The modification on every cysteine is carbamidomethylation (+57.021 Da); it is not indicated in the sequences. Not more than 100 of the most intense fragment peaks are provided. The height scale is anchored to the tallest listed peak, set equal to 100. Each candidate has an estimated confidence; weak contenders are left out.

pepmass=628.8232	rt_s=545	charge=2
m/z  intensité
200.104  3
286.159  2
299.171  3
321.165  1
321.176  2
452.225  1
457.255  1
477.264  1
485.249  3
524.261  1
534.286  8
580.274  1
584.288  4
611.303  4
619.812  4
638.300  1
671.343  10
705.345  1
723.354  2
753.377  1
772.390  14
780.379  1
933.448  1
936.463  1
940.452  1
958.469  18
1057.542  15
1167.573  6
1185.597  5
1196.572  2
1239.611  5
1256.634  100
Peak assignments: 321.18 [y3]; 477.26 [y5]; 534.29 [y6]; 671.34 [y7]; 772.39 [y8]; 958.47 [y9]; 1057.54 [y10]; 1185.60 [y11]; 200.10 [b2]; 299.17 [b3]; 485.25 [b4]; 723.35 [b6]; 780.38 [b7]; 936.46 [b9]; 940.45 [y9-H2O]; 1167.57 [y11-H2O]; 705.35 [b6-H2O]; 457.26 [a4]; 619.81 [prec-H2O++]; 1256.63 [prec]; 524.26 [int(VWTH)]
Call: AQVWTHGGVSSK
Confidence: firm
Modified residues: none
Calculated mass: 1255.6309 Da
Mass error: +0.7 ppm
Intensity explained: 89%
Cleavages seen: 8 of 11
Protein match: beta-N-acetylhexosaminidase (Amuc_1032, B2UQX3)
Position in protein: 233-244
Neutral mass: 1255.632 Da

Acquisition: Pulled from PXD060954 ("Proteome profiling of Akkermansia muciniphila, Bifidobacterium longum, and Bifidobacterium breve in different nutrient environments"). The biological material was derived from Akkermansia muciniphila ATCC BAA-835. Sample conditions: strain: ATCC BAA-835; treatment: monoculture; medium: BHI base medium; material: cell pellet; time: 24 h. Protein cleavage by trypsin. The data come from timsTOF Pro.